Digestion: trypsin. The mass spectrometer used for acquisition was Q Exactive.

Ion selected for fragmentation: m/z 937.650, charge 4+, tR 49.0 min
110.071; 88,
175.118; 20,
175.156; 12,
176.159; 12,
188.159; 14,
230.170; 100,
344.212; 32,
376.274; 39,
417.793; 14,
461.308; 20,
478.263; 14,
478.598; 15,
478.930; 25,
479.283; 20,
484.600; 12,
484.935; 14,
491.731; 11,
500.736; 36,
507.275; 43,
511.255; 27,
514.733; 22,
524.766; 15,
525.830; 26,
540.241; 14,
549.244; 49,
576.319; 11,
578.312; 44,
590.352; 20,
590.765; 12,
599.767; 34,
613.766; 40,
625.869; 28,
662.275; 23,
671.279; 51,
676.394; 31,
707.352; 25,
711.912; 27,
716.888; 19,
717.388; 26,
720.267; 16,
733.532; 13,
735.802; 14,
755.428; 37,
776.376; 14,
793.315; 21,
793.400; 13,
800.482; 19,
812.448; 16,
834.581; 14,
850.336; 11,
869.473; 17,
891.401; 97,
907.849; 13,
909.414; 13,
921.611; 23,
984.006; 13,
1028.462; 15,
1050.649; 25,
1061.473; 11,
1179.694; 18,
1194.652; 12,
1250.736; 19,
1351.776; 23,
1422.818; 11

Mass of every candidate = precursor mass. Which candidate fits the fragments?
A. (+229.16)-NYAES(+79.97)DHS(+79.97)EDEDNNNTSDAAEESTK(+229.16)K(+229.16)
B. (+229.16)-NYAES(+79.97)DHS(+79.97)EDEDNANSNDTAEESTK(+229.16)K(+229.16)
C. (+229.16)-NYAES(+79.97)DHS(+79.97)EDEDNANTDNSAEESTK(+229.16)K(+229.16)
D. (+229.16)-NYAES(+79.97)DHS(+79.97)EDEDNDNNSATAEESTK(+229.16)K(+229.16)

D, sequence (+229.16)-NYAES(+79.97)DHS(+79.97)EDEDNDNNSATAEESTK(+229.16)K(+229.16). How many b and y ions match? 17 for A, 19 for B, 18 for C and 24 for D.

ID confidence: 99%
Ions assigned: imm H (110.071), intact tag (230.170), b1 (344.212), y1 (376.274), y3++ (417.793), y4++ (461.308), a2 (479.283), b2 (507.275), b7-H3PO4++ (514.733), y5++ (525.830), b3 (578.312), y6++ (590.352), y7++ (625.869), y8++ (676.394), b4 (707.352), y9++ (711.912), b10-H3PO4++ (720.267), y2 (733.532), y10++ (755.428), b5-H3PO4 (776.376), y11++ (812.448), y3 (834.581), y12++ (869.473), b6-H3PO4 (891.401), y4 (921.611), y14++ (984.006), b7-H3PO4 (1028.462), y5 (1050.649), y6 (1179.694), y7 (1250.736), y8 (1351.776), y9 (1422.818)